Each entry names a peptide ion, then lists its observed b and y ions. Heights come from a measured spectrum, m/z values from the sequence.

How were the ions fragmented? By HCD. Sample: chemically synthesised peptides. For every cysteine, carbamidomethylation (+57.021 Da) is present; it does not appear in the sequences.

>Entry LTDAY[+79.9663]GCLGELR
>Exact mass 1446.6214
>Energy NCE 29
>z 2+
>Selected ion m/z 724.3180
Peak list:
1334.545 (I=14) = y(11)
1233.497 (I=76) = y(10)
1160.433 (I=2) = b(10)
1118.470 (I=51) = y(9)
1047.433 (I=75) = y(8)
861.285 (I=2) = b(7)
804.403 (I=100) = y(7)
747.382 (I=18) = y(6)
667.776 (I=30) = y(11)^2
644.233 (I=8) = b(5)
617.252 (I=23) = y(10)^2
587.351 (I=27) = y(5)
559.739 (I=20) = y(9)^2
524.220 (I=2) = y(8)^2
474.267 (I=58) = y(4)
417.246 (I=8) = y(3)
401.203 (I=11) = b(4)
330.166 (I=24) = b(3)
288.203 (I=27) = y(2)
215.139 (I=23) = b(2)
175.119 (I=17) = y(1)

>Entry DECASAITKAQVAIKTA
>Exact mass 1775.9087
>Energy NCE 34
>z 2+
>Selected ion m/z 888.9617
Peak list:
1345.642 (I=16) = b(13)
1301.779 (I=12) = y(13)
1274.604 (I=11) = b(12)
1214.747 (I=9) = y(12)
1175.536 (I=26) = b(11)
1143.710 (I=15) = y(11)
1047.478 (I=20) = b(10)
1030.625 (I=27) = y(10)
976.440 (I=6) = b(9)
848.345 (I=12) = b(8)
844.438 (I=15) = b(16)^2
801.483 (I=10) = y(8)
766.927 (I=6) = y(15)^2
747.298 (I=27) = b(7)
637.806 (I=11) = b(12)^2
634.214 (I=26) = b(6)
588.272 (I=15) = b(11)^2
563.177 (I=19) = b(5)
503.319 (I=13) = y(5)
476.145 (I=35) = b(4)
432.282 (I=16) = y(4)
405.107 (I=83) = b(3)
319.198 (I=100) = y(3)
245.077 (I=40) = b(2)
191.103 (I=12) = y(2)

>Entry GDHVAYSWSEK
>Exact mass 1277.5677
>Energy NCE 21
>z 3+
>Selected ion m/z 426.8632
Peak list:
799.362 (I=11) = y(6)
730.315 (I=29) = b(7)
643.283 (I=41) = b(6)
636.299 (I=91) = y(5)
611.280 (I=1) = y(10)^2
553.767 (I=2) = y(9)^2
549.267 (I=97) = y(4)
480.220 (I=61) = b(5)
458.701 (I=6) = b(8)^2
435.703 (I=9) = y(7)^2
409.183 (I=21) = b(4)
400.185 (I=9) = y(6)^2
365.661 (I=13) = b(7)^2
363.187 (I=100) = y(3)
322.145 (I=13) = b(6)^2
318.653 (I=30) = y(5)^2
310.115 (I=11) = b(3)
276.155 (I=9) = y(2)
275.137 (I=18) = y(4)^2
240.614 (I=4) = b(5)^2
182.097 (I=1) = y(3)^2
147.113 (I=16) = y(1)

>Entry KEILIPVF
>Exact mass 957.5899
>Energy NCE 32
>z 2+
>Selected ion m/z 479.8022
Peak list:
793.518 (I=15) = b(7)
694.450 (I=6) = b(6)
597.397 (I=100) = b(5)
484.313 (I=21) = b(4)
475.292 (I=2) = y(4)
371.229 (I=11) = b(3)
362.207 (I=19) = y(3)
347.729 (I=2) = b(6)^2
265.155 (I=6) = y(2)
258.145 (I=5) = b(2)
166.086 (I=42) = y(1)

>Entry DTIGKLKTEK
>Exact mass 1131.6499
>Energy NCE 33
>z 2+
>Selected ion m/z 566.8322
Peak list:
986.552 (I=7) = b(9)
916.583 (I=25) = y(8)
857.509 (I=3) = b(8)
803.499 (I=100) = y(7)
756.461 (I=4) = b(7)
746.477 (I=13) = y(6)
628.366 (I=10) = b(6)
618.382 (I=30) = y(5)
515.282 (I=4) = b(5)
509.319 (I=17) = y(9)^2
505.298 (I=20) = y(4)
493.779 (I=4) = b(9)^2
458.795 (I=34) = y(8)^2
402.253 (I=14) = y(7)^2
387.187 (I=4) = b(4)
377.203 (I=19) = y(3)
373.742 (I=2) = y(6)^2
330.166 (I=5) = b(3)
276.155 (I=7) = y(2)
258.145 (I=13) = b(5)^2
217.082 (I=35) = b(2)
147.113 (I=30) = y(1)

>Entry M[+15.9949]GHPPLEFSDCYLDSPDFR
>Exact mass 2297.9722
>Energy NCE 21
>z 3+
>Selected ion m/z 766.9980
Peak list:
1450.577 (I=10) = b(12)
1374.563 (I=3) = y(11)
1287.531 (I=16) = y(10)
1172.504 (I=5) = y(9)
1127.483 (I=11) = b(10)
1012.456 (I=27) = b(9)
925.424 (I=10) = b(8)
883.363 (I=15) = b(15)^2
849.410 (I=58) = y(7)
839.847 (I=32) = b(14)^2
782.334 (I=35) = b(13)^2
778.355 (I=10) = b(7)
761.319 (I=18) = y(12)^2
736.326 (I=100) = y(6)
725.792 (I=39) = b(12)^2
687.785 (I=3) = y(11)^2
649.313 (I=4) = b(6)
644.269 (I=37) = y(10)^2
621.299 (I=41) = y(5)
586.756 (I=12) = y(9)^2
564.245 (I=13) = b(10)^2
534.267 (I=37) = y(4)
506.731 (I=12) = b(9)^2
463.215 (I=4) = b(8)^2
425.209 (I=6) = y(7)^2
342.123 (I=2) = b(3)
322.187 (I=14) = y(2)
175.119 (I=3) = y(1)

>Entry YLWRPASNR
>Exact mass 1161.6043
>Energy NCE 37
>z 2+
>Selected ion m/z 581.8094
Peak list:
988.500 (I=12) = b(8)
874.457 (I=4) = b(7)
787.425 (I=1) = b(6)
716.388 (I=1) = b(5)
619.335 (I=18) = b(4)
544.284 (I=100) = y(5)
500.278 (I=10) = y(8)^2
463.234 (I=3) = b(3)
447.231 (I=6) = y(4)
443.736 (I=7) = y(7)^2
376.194 (I=3) = y(3)
310.171 (I=12) = b(4)^2
277.155 (I=15) = b(2)
272.646 (I=4) = y(5)^2
175.119 (I=62) = y(1)

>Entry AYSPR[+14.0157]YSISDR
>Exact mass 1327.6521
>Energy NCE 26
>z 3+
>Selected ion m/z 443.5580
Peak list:
629.315 (I=17) = y(10)^2
547.783 (I=100) = y(9)^2
504.267 (I=21) = y(8)^2
490.262 (I=1) = y(4)
377.178 (I=3) = y(3)
322.140 (I=1) = b(3)
235.108 (I=6) = b(2)
175.119 (I=3) = y(1)